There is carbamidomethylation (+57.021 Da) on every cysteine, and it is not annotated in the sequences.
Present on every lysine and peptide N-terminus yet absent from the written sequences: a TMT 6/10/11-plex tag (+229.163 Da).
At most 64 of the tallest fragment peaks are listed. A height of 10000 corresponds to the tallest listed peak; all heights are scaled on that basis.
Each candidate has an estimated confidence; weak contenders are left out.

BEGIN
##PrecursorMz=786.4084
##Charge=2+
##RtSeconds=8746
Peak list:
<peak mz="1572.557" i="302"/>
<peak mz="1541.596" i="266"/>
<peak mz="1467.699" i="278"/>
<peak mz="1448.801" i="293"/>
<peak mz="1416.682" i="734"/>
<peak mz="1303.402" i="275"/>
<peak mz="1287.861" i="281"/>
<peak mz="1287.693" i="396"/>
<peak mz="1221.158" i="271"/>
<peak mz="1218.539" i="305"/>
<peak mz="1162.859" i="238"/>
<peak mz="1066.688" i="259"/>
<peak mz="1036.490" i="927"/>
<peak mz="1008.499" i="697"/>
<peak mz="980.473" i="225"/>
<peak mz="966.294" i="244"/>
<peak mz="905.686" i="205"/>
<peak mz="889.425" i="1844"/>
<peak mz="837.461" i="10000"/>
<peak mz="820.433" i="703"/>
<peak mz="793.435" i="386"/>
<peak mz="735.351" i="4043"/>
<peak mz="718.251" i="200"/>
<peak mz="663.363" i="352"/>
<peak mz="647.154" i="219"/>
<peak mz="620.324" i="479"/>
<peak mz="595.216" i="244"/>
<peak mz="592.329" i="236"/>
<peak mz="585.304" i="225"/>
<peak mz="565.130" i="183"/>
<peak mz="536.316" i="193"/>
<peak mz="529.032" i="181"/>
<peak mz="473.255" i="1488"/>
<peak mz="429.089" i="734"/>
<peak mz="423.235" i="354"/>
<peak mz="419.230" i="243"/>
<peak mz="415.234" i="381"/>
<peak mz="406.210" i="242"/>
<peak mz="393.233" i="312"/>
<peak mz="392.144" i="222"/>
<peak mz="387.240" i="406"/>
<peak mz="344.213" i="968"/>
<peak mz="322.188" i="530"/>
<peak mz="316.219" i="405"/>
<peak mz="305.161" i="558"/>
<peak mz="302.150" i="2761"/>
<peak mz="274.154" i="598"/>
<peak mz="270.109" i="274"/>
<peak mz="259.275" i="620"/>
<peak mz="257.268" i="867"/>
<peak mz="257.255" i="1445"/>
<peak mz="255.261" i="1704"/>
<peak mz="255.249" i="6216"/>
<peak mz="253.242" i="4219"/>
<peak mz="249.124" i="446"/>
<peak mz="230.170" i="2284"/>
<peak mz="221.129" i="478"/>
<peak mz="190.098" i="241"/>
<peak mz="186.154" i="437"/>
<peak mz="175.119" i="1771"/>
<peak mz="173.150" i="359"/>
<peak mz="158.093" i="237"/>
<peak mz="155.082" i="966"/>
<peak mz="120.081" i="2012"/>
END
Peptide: NEFDPGFITFR
Conf.: 0.99
Calculated mass: 1570.7983 Da
Mass error: +2.5 ppm
Share of listed intensity explained: 59%
Bond coverage: 9 of 10
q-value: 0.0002
Precursor neutral mass: 1570.802 Da
Order not shown by the fragments: P5-G6
Peak assignments: 175.119 is y1, 322.188 is y2, 423.235 is y3, 536.316 is y4, 837.461 is y7, 419.230 is y7++, 344.213 is b1, 473.255 is b2, 620.324 is b3, 735.351 is b4, 889.425 is b6, 1036.490 is b7, 158.093 is y1-NH3, 305.161 is y2-NH3, 406.210 is y3-NH3, 820.433 is y7-NH3, 316.219 is a1, 592.329 is a3, 1008.499 is a7, 155.082 is int. PG, 221.129 is int. TF-CO, 249.124 is int. TF, 270.109 is int. DPG, 302.150 is int. PGF, 392.144 is int. EFD, 415.234 is int. PGFI, 120.081 is immonium F, 230.170 is cleaved tag

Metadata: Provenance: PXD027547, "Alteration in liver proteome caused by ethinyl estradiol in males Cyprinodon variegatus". The origin of the sample is Cyprinodon variegatus. Conditions of this sample: run type: fraction series; material: liver; sex: male; TMT mix: 5 ethinyl estradiol 100 ng/L pools and 5 solvent control (DMSO) pools; time: 7 days exposure. The peptides come from proteins digested with trypsin. The instrument in this experiment was LTQ Orbitrap Elite.